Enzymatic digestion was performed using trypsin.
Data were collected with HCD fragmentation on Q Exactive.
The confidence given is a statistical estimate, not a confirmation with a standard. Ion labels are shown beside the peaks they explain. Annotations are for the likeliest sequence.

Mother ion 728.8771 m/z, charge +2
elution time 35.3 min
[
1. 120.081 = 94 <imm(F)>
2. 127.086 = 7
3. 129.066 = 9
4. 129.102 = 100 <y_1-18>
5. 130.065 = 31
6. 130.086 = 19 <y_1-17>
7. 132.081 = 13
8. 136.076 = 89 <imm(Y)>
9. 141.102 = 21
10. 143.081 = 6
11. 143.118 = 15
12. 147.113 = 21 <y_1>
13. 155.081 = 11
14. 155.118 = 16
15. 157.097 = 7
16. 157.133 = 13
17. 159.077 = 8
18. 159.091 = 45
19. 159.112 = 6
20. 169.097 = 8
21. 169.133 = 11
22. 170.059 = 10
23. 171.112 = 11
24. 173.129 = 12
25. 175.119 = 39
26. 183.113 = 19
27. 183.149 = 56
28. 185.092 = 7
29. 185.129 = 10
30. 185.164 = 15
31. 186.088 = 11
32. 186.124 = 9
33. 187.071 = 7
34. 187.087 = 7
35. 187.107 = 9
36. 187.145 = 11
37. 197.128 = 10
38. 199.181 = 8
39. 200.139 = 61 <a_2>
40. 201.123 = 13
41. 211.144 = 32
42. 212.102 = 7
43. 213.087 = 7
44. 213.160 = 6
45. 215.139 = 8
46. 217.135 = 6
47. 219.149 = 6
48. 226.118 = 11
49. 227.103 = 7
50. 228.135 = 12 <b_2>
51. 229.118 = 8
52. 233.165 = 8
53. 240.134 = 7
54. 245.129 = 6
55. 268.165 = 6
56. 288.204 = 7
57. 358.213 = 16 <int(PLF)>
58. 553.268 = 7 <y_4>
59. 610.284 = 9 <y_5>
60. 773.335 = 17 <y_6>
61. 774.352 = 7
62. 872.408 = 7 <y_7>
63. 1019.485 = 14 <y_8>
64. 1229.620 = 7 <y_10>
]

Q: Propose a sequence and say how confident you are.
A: NIPLFVYGYQDK (99%)

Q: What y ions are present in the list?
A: y1, y4, y5, y6, y7, y8 and y10.